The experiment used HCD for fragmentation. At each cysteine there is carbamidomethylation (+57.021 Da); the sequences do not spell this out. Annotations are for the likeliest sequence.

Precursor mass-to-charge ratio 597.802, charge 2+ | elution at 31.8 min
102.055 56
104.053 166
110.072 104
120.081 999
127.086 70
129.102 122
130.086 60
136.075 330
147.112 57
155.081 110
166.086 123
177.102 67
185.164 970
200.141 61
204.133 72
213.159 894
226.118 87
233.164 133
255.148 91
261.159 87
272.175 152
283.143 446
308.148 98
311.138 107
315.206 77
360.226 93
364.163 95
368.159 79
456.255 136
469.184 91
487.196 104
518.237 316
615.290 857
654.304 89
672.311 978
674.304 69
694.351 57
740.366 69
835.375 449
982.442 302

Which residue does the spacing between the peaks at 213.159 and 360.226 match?
The spacing of 147.067 matches phenylalanine (F), whose residue mass is 147.068.

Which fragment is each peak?
y1 147.11, y2 204.13, y3 364.16, y5 518.24, y6 615.29, y6++ 308.15, y7 672.31, y8 835.38, y9 982.44, b2 213.16, b3 360.23, y1-H2O 129.10, y1-NH3 130.09, a2 185.16, internal GP-CO 127.09, internal GP 155.08, internal LF-CO 233.16, internal LF 261.16, internal FY-CO 283.14, internal FY 311.14, internal FYG 368.16, internal PPGCG 469.18, immonium F 120.08, immonium Y 136.08

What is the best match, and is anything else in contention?
VLFYGPPGCGK
Chance of being right: 99%

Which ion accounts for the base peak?
You are looking at immonium F at m/z 120.081, which corresponds to the immonium ion of phenylalanine.

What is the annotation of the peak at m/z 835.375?
m/z 835.375 is y8: the last 8 residues (YGPPGCGK), charge 1+.